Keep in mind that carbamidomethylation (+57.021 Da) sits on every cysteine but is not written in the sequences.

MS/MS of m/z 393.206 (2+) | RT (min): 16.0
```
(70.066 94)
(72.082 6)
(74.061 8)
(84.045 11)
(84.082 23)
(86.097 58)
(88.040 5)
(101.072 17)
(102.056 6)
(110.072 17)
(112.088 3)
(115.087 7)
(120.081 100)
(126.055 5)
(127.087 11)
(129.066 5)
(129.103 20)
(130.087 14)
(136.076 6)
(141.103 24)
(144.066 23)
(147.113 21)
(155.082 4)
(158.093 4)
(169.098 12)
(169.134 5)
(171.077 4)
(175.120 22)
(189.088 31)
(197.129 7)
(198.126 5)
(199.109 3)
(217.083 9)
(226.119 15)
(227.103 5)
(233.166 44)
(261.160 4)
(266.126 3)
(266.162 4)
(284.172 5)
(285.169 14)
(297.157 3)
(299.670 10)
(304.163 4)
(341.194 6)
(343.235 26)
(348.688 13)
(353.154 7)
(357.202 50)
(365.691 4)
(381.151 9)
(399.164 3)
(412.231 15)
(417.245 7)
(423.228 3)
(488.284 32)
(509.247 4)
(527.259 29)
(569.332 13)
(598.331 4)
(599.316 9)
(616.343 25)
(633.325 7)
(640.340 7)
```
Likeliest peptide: DTPEPVK (toss-up, 55%)
Precursor neutral mass: 784.397 Da
Annotation:
m/z 70.07: immonium P
m/z 189.09: a2
m/z 343.24: y3
m/z 84.08: immonium K-NH3
m/z 147.11: y1
m/z 129.10: y1-H2O
m/z 285.17: y5^2
m/z 130.09: y1-NH3
m/z 569.33: y5
m/z 84.05: immonium E-H2O
m/z 217.08: b2
m/z 74.06: immonium T
m/z 72.08: immonium V
m/z 102.06: immonium E
m/z 88.04: a1
m/z 423.23: internal PEPV

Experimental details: The sample was obtained from Homo sapiens. The sample: time: 1 h; method: label-free. The peptides result from digestion with trypsin. MS/MS fragmentation: HCD.